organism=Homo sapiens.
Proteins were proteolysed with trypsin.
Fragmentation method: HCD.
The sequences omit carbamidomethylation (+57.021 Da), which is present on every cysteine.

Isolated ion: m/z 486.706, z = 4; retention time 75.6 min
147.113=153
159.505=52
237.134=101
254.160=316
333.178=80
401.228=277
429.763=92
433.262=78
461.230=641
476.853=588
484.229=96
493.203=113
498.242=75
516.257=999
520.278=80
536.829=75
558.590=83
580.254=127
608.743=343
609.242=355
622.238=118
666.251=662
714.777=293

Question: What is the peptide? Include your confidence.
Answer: RPFDPN(deam)DRCYECGEK [99%]

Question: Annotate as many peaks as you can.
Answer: {"516.257": "b4", "666.251": "y10(2+)", "476.853": "y11(3+)", "609.242": "internal RCYE", "608.743": "y9(2+)", "254.160": "b2", "714.777": "y11(2+)", "401.228": "b3", "147.113": "y1", "580.254": "b9(2+)", "622.238": "y5", "493.203": "y4", "237.134": "b2-NH3", "333.178": "y3", "498.242": "b4-H2O"}

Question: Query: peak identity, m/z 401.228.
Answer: What appears at m/z 401.228 is b3, namely the first 3 residues (RPF), charge 1+.

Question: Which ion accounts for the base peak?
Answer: m/z 516.257 is b4: the first 4 residues (RPFD), charge 1+.

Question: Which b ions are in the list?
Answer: b2, b3, b4 and b9.

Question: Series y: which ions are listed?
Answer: y1, y3, y4, y5, y9, y10 and y11.